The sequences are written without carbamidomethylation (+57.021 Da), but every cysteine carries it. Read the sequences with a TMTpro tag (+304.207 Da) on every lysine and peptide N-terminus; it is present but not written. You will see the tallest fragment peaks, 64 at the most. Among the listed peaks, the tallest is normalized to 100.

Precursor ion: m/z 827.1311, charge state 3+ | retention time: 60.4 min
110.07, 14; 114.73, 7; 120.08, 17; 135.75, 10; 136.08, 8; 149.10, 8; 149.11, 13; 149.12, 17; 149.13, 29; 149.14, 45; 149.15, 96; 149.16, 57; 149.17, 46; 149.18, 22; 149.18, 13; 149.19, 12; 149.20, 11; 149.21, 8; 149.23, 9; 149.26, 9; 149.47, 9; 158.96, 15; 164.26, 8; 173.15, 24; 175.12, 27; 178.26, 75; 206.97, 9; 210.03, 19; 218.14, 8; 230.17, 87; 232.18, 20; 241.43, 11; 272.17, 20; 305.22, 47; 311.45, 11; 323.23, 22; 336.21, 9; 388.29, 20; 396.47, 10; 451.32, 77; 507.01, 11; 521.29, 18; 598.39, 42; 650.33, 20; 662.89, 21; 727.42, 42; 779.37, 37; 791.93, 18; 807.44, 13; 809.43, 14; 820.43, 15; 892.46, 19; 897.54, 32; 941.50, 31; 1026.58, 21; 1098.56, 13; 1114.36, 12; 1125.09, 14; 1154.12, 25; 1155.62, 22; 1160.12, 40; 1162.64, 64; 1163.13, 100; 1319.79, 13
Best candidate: SEEQ[Deamidated]LKEEGIEFK
How sure: very high, 99%
Molecular formula: C92[13C]21H182N18[15N]6O36
Monoisotopic mass: 2478.3675 Da
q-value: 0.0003
Protein match: Dihydrolipoyl dehydrogenase, mitochondrial (Dld, O08749)
Precursor neutral mass: 2478.371 Da
Stretches of unproven order: S1-E2
Annotation: immonium F = 120.08, intact tag = 305.22, y1+ = 451.32, b2+ = 521.29, y2+ = 598.39, b3+ = 650.33, b6++ = 662.89, y3+ = 727.42, b4+ = 779.37, b8++ = 791.93, b9++ = 820.43, b5+ = 892.46, y5+ = 897.54, b11++ = 941.50, y6+ = 1026.58, y7+ = 1155.62

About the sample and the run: The biological source of the sample is Mus musculus. Conditions of this sample: material: heart. The digestion used trypsin. Tandem mass spectra were obtained on Orbitrap Fusion Lumos by means of HCD fragmentation.